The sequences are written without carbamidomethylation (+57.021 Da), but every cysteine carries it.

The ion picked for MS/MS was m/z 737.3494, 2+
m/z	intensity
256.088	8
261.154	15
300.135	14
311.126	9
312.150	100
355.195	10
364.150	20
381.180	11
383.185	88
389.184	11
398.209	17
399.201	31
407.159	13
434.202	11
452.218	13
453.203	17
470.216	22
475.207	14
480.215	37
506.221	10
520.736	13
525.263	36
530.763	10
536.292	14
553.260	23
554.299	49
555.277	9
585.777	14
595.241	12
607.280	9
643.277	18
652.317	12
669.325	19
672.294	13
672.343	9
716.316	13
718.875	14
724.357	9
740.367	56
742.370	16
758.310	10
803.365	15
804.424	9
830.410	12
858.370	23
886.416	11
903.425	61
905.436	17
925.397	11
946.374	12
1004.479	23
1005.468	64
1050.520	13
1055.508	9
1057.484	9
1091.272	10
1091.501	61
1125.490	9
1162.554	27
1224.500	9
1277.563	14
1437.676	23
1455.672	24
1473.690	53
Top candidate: [Delta:H(2)C(2)]-LGDASTYADGVHNK
Reliability: 0.90
Also possible: none
Modifications: an acetaldehyde adduct on the N-terminus
Error: -3.6 ppm
Cleavages seen: 10 of 13
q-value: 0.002
Protein match: Apolipoprotein A-IV (Apoa4, P06728)
Residues: 66-79
Protein's organism: Mus musculus
Fragment assignments:
256.088	8	n/a
261.154	15	y2
300.135	14	n/a
311.126	9	n/a
312.150	100	b3
355.195	10	a4
364.150	20	n/a
381.180	11	y3-17
383.185	88	b4
389.184	11	n/a
398.209	17	y3
399.201	31	n/a
407.159	13	n/a
434.202	11	n/a
452.218	13	y8(2+)
453.203	17	n/a
470.216	22	b5
475.207	14	n/a
480.215	37	n/a
506.221	10	n/a
520.736	13	n/a
525.263	36	n/a
530.763	10	n/a
536.292	14	n/a
553.260	23	b6-18
554.299	49	y5
555.277	9	n/a
585.777	14	n/a
595.241	12	n/a
607.280	9	b12(2+)
643.277	18	n/a
652.317	12	y6-17
669.325	19	y6
672.294	13	n/a
672.343	9	n/a
716.316	13	b7-18
718.875	14	n/a
724.357	9	n/a
740.367	56	y7
742.370	16	n/a
758.310	10	n/a
803.365	15	n/a
804.424	9	n/a
830.410	12	n/a
858.370	23	n/a
886.416	11	y8-17
903.425	61	y8
905.436	17	n/a
925.397	11	n/a
946.374	12	n/a
1004.479	23	y9
1005.468	64	n/a
1050.520	13	n/a
1055.508	9	n/a
1057.484	9	n/a
1091.272	10	n/a
1091.501	61	y10
1125.490	9	n/a
1162.554	27	y11
1224.500	9	n/a
1277.563	14	y12
1437.676	23	n/a
1455.672	24	n/a
1473.690	53	p

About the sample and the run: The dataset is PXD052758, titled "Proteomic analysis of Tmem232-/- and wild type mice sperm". Species: Mus musculus. Sperm lysed in 8 M urea with protease inhibitors, sonicated, BCA-quantified, trypsin-digested, TMT-labelled; UPLC coupled to timsTOF Pro; MaxQuant search against UniProt mouse. Recorded for this sample: material: sperm from caudal epididymis; time: 8 weeks old; multiplexed genotypes: Tmem232 knockout and wild type. Digestion protease: trypsin. The data come from timsTOF Pro. The peak lists were processed by MaxQuant, which moves fragments of known charge to their 1+ m/z.